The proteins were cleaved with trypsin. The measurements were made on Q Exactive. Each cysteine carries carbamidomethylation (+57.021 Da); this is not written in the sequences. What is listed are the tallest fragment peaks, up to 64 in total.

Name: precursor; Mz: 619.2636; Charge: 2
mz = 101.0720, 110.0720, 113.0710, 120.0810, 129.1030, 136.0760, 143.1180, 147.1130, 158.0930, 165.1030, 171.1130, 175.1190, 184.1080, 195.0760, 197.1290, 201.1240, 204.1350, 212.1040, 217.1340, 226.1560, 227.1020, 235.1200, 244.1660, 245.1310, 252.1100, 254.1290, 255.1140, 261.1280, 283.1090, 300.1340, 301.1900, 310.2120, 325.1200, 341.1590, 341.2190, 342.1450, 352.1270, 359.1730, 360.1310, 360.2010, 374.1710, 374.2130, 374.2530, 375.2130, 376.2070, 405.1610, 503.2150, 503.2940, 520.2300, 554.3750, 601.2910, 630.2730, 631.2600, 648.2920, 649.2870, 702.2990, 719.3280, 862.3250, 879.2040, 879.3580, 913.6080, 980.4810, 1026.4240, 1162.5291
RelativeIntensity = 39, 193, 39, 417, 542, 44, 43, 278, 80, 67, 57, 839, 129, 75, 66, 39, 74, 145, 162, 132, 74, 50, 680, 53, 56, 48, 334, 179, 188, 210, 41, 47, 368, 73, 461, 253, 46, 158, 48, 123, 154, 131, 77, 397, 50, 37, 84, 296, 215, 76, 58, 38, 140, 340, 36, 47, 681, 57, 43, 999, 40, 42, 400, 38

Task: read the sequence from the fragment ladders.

Precursor: m/z 619.2636; charge: 2+; neutral mass: 1236.513 Da.

y series, read from the C-terminus, starting from water plus a proton (19.018):
y1 175.1190: +156.1012 = R
y3 360.2010: +185.0820 = a gap that fits A + N, or G + Q (order open)
y4 520.2300: +160.0290 = C(+57.02)
y5 648.2920: +128.0620 = Q
y6 719.3280: +71.0360 = A
y7 879.3580: +160.0300 = C(+57.02)
y8 1026.4240: +147.0660 = F
From: last y ion; to: whole peptide (MH+); difference: 211.10 = a gap that fits N + P (order open)

From a start of one proton (1.007), the b ions read from the N-terminal end:
b2 212.1040: +211.0967 = a gap that fits N + P (order open)
b3 359.1730: +147.0690 = F

Result: <gap 211.0967>FCAQC<gap 185.0820>R, incomplete where a mass is shown.

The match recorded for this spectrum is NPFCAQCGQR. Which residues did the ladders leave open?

Gap 211.0967 -> NP (211.096)
Gap 185.0820 -> GQ (185.080)
The peptide's calculated mass is 1236.513 Da.

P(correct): 0.99
Assigned peaks: Q immonium at 101.07, F immonium at 120.08, y1-NH3 at 158.09, y1 at 175.12, a2 at 184.11, b2-NH3 at 195.08, b2 at 212.10, internal PF-CO at 217.13, internal PF at 245.13, b3-H2O at 341.16, b3-NH3 at 342.15, b3 at 359.17, y3 at 360.20, internal PFC at 405.16, y4 at 520.23, y5-NH3 at 631.26, y5 at 648.29, y6-NH3 at 702.30, y6 at 719.33, y7-NH3 at 862.33, y7 at 879.36, y8 at 1026.42